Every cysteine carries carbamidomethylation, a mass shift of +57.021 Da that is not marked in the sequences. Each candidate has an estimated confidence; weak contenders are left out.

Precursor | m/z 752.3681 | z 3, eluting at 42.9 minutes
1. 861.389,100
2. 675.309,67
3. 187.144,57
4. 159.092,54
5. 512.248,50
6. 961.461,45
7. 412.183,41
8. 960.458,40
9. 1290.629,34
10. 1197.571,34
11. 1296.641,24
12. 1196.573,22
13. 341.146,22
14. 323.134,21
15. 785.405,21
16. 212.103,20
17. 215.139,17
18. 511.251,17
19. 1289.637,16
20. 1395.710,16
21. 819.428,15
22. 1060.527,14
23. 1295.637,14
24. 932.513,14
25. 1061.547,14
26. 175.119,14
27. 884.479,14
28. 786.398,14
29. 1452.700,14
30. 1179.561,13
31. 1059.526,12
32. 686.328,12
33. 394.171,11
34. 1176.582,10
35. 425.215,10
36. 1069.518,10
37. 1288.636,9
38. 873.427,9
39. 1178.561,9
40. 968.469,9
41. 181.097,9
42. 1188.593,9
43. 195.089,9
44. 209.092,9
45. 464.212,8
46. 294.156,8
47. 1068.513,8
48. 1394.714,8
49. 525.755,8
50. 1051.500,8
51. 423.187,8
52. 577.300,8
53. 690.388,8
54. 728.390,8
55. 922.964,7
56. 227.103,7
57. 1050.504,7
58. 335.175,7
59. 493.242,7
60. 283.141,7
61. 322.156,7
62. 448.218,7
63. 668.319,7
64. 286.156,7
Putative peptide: (fo)-TPNAVVGHYTQVVWYSSYR
Probability correct: 0.65
Lower-ranked matches: T(fo)PNAVVGHYTQVVWYSSYR [0.20]
The site of the modification is ambiguous.
Ion assignments (first sequence): Imm-W at 159.092 | y1+ at 175.119 | GH internal at 195.089 | b2-H2O+ at 209.092 | PN internal at 212.103 | b2+ at 227.103 | PNA internal at 283.141 | VW internal at 286.156 | VGH internal at 294.156 | b3-H2O+ at 323.134 | b3+ at 341.146 | b4-H2O+ at 394.171 | b4+ at 412.183 | y3+ at 425.215 | b5-H2O+ at 493.242 | b5+ at 511.251 | y4+ at 512.248 | b10-H2O++ at 525.755 | y5+ at 675.309 | b8-H2O+ at 786.398 | y6+ at 861.389 | y7+ at 960.458 | y7+ iso1 at 961.461 | b10-H2O+ at 1050.504 | b10-H2O+ iso1 at 1051.500 | y8+ at 1059.526 | y8+ iso1 at 1060.527 | b10+ at 1068.513 | b10+ iso1 at 1069.518 | b11-H2O+ at 1178.561 | b11-H2O+ iso1 at 1179.561 | b11+ at 1196.573 | y10+ at 1288.636 | b12+ at 1295.637 | b13+ at 1394.714

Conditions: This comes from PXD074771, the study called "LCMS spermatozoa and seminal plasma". Organism(s): Equus caballus. The sample: material: spermatozoa (semen pellet). Proteins were subjected to digestion with trypsin. Acquisition details: instrument Q Exactive HF, fragmentation HCD.